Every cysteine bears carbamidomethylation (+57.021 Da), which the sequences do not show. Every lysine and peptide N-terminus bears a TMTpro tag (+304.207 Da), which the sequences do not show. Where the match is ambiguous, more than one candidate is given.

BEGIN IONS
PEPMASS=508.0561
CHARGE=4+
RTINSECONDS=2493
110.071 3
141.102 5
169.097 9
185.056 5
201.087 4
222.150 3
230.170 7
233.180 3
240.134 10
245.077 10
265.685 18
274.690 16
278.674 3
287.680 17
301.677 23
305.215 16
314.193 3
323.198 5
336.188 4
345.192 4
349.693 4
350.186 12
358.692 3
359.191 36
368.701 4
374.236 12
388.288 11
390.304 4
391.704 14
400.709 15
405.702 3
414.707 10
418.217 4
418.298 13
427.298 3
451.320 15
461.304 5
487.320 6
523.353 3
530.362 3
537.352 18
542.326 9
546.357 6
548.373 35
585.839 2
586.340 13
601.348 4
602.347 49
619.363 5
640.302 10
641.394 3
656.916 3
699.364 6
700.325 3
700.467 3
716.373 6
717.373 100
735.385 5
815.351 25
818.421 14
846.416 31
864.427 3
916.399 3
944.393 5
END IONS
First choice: S(+79.97)PAVKPAAAPK, almost certain, 99%
Modifications: phosphorylation on S1
Elemental formula: C71[13C]21H157N16[15N]6O25P
Calculated monoisotopic mass: 2028.1954 Da
Error: -0.1 ppm
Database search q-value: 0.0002
Protein match: Nucleolar and coiled-body phosphoprotein 1 (NOLC1, Q14978)
Position in protein: 397-407
Taxon: Homo sapiens
Observed mass: 2028.195 Da
Annotation:
451.320  y_1
548.373  y_2
274.690  y_2++
640.302  b_3
586.340  b_5++
530.362  y_2-H2O
542.326  b_3-H3PO4
641.394  b_4-H3PO4
537.352  b_5-H3PO4++
656.916  b_8-H3PO4++
305.215  whole tag

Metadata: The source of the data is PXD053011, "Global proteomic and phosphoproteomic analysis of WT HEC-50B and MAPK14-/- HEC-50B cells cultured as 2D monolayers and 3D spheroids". The sample under study is from Homo sapiens. Recorded for this sample: strain: HEC-50B; material: cells; time: 12 days culture; extract: phosphopeptides (Fe-NTA enrichment); mixed conditions: wild type and MAPK14 knockout, 2D monolayer and 3D spheroid; fraction: 3. The protein sample was treated with trypsin for digestion. Instrument used: Orbitrap Exploris 480. Fragmentation used: HCD.